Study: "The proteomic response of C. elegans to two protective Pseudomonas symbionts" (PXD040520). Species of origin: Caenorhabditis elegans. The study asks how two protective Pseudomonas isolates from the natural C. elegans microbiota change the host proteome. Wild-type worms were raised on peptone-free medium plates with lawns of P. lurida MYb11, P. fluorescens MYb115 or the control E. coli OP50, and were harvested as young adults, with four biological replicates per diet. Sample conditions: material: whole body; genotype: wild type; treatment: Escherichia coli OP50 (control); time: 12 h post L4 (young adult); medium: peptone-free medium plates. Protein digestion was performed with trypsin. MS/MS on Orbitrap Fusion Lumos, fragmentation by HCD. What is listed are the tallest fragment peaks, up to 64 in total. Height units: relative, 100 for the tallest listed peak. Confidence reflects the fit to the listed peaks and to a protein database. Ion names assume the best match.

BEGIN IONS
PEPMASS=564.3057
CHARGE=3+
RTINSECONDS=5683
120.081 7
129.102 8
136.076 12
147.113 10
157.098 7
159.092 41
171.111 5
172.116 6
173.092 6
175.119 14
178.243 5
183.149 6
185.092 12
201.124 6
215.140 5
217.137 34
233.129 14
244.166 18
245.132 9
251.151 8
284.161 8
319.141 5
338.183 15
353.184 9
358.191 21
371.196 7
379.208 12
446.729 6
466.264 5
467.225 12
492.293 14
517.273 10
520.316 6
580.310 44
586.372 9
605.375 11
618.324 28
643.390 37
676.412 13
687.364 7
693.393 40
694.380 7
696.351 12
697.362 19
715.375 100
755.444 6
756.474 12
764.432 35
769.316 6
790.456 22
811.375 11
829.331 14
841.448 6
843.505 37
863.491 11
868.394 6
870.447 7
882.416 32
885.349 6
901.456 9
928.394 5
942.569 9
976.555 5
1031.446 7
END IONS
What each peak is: 175.119 -> y1 +R, 517.273 -> y4 +ENV, 618.324 -> y5 +T, 715.375 -> y6 +P, 358.191 -> y6++, 901.456 -> y7 +W, 251.151 -> b2 +IH, 379.208 -> b3 +Q, 492.293 -> b4 +I, 605.375 -> b5 +L, 676.412 -> b6 +A, 790.456 -> b7 +N, 697.362 -> y6-H2O, 159.092 -> imm W
Ranked matches: {"IHQILANWPTENVR": 0.99}
Modifications: none
Monoisotopic mass: 1689.8951 Da
Error: +0.1 ppm
Cleavages seen: 10 of 13
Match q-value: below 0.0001
Neutral mass: 1689.895 Da
Residues the ladder does not order: I1-H2, E11-V13